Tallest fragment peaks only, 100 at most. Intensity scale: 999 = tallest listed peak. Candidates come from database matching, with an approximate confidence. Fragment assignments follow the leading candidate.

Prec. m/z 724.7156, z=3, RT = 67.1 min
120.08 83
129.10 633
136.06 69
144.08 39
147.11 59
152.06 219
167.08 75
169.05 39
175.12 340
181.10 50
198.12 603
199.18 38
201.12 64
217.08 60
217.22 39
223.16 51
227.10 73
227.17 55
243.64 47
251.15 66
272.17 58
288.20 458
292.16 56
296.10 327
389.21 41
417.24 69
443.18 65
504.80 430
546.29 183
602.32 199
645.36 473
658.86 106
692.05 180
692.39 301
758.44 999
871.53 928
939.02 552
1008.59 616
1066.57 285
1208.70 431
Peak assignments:
y1: 175.12
b2-H3PO4: 198.12
int. IL-CO: 199.18
int. LS: 201.12
int. ES: 217.08
int. LH-CO: 223.16
int. PE: 227.10
int. IL: 227.17
int. LH: 251.15
y2: 288.20
b2: 296.10
y3: 417.24
int. PESE: 443.18
y8^2: 504.80
y4: 546.29
b11-H3PO4^2: 602.32
y5: 645.36
b12-H3PO4^2: 658.86
parent-H3PO4^3: 692.05
parent-H3PO4^3 iso1: 692.39
y6: 758.44
y7: 871.53
y16^2: 939.02
y8: 1008.59
b10-H3PO4: 1066.57
y10: 1208.70
Likeliest peptide: KS[+79.9663]PESEILSLHLLVEELR
Chance of being right: 98%
Monoisotopic mass: 2171.1239 Da | Mass error: +0.5 ppm | Matched intensity: 84% | Backbone bonds with an ion: 10 of 17 | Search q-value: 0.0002 | Organism: Homo sapiens | Precursor neutral mass: 2171.125 Da

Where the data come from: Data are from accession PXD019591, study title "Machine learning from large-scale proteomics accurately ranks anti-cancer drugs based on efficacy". The biological material was derived from Homo sapiens. Experimental condition: material: cancer cell line. Proteins were proteolysed with trypsin. Measured on Q Exactive Plus.